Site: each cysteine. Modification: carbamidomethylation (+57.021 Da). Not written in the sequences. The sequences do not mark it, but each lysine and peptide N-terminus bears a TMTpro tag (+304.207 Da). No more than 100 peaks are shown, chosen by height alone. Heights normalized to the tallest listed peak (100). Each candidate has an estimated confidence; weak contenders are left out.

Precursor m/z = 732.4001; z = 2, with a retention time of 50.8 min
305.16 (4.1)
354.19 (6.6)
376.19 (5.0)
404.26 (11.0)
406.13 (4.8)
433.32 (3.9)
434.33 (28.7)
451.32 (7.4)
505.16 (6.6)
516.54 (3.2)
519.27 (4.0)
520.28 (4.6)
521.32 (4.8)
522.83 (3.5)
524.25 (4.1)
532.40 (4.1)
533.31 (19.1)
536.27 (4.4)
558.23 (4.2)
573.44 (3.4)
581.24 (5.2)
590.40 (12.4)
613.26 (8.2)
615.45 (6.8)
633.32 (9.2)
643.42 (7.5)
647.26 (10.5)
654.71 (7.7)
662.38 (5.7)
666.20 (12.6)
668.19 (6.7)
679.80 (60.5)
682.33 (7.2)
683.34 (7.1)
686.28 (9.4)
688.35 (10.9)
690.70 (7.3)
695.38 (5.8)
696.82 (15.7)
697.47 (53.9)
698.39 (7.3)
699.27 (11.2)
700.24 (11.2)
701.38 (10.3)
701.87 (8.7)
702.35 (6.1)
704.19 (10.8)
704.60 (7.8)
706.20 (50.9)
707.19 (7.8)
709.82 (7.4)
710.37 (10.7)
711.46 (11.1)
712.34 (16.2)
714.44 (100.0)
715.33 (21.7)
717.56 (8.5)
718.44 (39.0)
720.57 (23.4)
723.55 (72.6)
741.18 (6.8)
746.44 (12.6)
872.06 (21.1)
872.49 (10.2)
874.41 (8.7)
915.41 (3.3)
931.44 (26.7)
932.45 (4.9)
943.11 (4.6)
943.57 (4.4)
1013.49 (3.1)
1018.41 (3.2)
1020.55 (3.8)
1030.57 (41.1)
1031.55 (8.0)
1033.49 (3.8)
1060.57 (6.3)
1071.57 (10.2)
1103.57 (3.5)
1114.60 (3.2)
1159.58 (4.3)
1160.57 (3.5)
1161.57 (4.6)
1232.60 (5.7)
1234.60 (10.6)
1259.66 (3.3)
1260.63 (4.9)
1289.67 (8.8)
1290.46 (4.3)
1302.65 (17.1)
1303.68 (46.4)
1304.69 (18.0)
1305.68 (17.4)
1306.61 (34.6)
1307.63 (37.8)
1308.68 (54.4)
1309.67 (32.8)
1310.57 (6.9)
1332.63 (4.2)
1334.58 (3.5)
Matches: {"EVGGAPQQFAR": 0.99}
Modified residues: only the fixed ones
Monoisotopic mass: 1462.7853 Da
Precursor mass error: +0.2 ppm
Cleavages seen: 8 of 10
Source protein: Carrier domain-containing protein (KY5_2298c, A0A291Q723)
Organism: Streptomyces formicae
Marked peaks: 521.32 [y4], 746.44 [y6 +PQ], 874.41 [y8 +GA], 931.44 [y9 +G], 1030.57 [y10 +V], 434.33 [b1 +E], 533.31 [b2 +V], 590.40 [b3 +G], 647.26 [b4 +G], 718.44 [b5 +A], 943.57 [b7 +PQ], 1071.57 [b8 +Q], 1289.67 [b10 +FA], 376.19 [y3-NH3], 723.55 [p-H2O²⁺], 932.45 [y9 M+1], 1031.55 [y10 M+1]

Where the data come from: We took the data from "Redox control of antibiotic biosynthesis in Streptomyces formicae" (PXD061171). Organism of origin: Streptomyces formicae. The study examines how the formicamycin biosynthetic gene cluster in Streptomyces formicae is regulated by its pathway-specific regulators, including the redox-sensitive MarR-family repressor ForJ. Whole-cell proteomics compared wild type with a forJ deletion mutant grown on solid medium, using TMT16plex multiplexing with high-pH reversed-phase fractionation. The sample: material: whole-cell biomass; medium: SFM agar; time: 5 days growth. Enzymatic digestion was performed using trypsin. Which instrument and fragmentation? Orbitrap Eclipse and CID. Expect fragment mass errors of up to 0.5 m/z.